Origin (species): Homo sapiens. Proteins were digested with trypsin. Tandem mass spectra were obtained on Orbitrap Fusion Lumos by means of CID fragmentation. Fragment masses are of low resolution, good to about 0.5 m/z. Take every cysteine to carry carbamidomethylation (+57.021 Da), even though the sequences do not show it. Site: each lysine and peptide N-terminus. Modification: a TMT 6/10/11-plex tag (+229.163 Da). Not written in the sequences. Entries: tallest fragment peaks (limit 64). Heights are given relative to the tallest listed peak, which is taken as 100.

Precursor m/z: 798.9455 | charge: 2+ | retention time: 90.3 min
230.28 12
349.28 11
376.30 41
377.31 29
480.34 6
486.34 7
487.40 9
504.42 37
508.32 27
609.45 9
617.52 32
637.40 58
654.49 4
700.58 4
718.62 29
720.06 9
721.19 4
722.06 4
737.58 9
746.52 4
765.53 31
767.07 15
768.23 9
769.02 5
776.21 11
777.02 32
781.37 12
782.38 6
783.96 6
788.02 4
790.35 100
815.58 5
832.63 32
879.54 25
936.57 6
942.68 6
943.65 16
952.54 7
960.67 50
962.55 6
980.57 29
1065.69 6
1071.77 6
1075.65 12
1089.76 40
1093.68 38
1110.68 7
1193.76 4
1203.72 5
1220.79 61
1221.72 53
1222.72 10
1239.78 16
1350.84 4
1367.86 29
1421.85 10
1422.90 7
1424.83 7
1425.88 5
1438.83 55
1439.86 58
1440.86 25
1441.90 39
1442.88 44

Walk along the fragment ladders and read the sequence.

The precursor appears at m/z 798.9455 with charge 2+; its neutral mass is 1595.876 Da.

We read the y series from the C-terminus, starting from water plus a proton (19.018):
y1 376.30: +357.28 = K(+229.16)
y2 504.42: +128.12 = Q
y3 617.52: +113.10 = L/I
y4 718.62: +101.10 = T
y5 832.63: +114.01 = N
y6 960.67: +128.04 = Q
y7 1089.76: +129.09 = E
y8 1220.79: +131.03 = M
Taking the last y ion from MH+ leaves 376.09 = F with the terminal +229.16

b fragments, read from the N-terminus, starting with one proton (1.007):
b1 377.31: +376.30 = F with the terminal +229.16
b2 508.32: +131.01 = M
b3 637.40: +129.08 = E
b4 765.53: +128.13 = Q
b5 879.54: +114.01 = N
b6 980.57: +101.03 = T
b7 1093.68: +113.11 = L/I
Remainder from the last b ion to MH+ minus water: 485.19 = possibly K(+229.16) + Q (order not shown)

The peptide matched here is FMEQNTLQK; its mass is calculated as 1595.875 Da. Note that the steps do not separate L from I.

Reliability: 0.99
Peaks accounted for:
349.28	a_1
376.30	y_1
377.31	b_1
480.34	a_2
486.34	y_2-18
487.40	y_2-17
504.42	y_2
508.32	b_2
609.45	a_3
617.52	y_3
637.40	b_3
700.58	y_4-18
718.62	y_4
737.58	a_4
765.53	b_4
790.35	parent-18(2+)
815.58	y_5-17
832.63	y_5
879.54	b_5
942.68	y_6-18
943.65	y_6-17
952.54	a_6
960.67	y_6
962.55	b_6-18
980.57	b_6
1065.69	a_7
1071.77	y_7-18
1075.65	b_7-18
1089.76	y_7
1093.68	b_7
1193.76	a_8
1220.79	y_8